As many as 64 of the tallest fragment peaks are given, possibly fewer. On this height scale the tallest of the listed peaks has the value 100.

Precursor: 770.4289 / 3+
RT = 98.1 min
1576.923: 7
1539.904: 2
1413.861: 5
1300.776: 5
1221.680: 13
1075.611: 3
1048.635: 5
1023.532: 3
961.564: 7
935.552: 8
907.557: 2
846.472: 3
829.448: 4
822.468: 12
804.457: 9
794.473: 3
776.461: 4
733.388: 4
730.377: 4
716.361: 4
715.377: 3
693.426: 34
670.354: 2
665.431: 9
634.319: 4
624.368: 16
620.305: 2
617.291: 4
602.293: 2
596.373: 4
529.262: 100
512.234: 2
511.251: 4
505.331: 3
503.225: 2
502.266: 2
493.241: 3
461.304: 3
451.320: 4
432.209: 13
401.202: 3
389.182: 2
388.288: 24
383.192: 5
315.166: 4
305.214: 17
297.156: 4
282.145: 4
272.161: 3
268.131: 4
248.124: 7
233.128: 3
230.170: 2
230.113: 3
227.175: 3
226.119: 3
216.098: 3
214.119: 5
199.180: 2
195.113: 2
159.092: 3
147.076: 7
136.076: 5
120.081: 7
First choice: VNTFSALLLEPYK[+304.2071]PPSTQ (99%)
Calculated monoisotopic mass: 2308.2639 Da
Error: +0.4 ppm
Explained intensity: 65%
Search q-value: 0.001
Protein match: ATPase Get3 (Get3, G3V9T7)
Organism: Rattus norvegicus
Observed mass: 2308.265 Da
Residues the ladder does not order: V1-N2, F4-A6, L9-E10, P11-Y12, P15-S16
What each peak is: 120.081 F immonium, 136.076 Y immonium, 147.076 y1, 195.113 PP internal, 199.180 LL-CO internal, 214.119 b2, 216.098 NT internal, 227.175 LL internal, 230.113 y2-H2O, 248.124 y2, 272.161 SAL internal, 282.145 PPS internal, 297.156 b3-H2O, 305.214 tag ion, 315.166 b3, 383.192 PPST internal, 432.209 y4, 511.251 y5-H2O, 512.234 y5-NH3, 529.262 y5, 596.373 YK[+304.2071] internal, 602.293 b6-H2O, 620.305 b6, 693.426 PYK[+304.2071] internal, 715.377 b7-H2O, 716.361 b7-NH3, 733.388 b7, 822.468 EPYK[+304.2071] internal, 829.448 b8-NH3, 846.472 b8, 961.564 y6, 1221.680 y8

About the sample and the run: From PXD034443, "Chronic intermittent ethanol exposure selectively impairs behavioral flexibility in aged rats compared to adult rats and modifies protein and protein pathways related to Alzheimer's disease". Origin (species): Rattus norvegicus. The digestion used trypsin. Spectra were acquired on Q Exactive HF.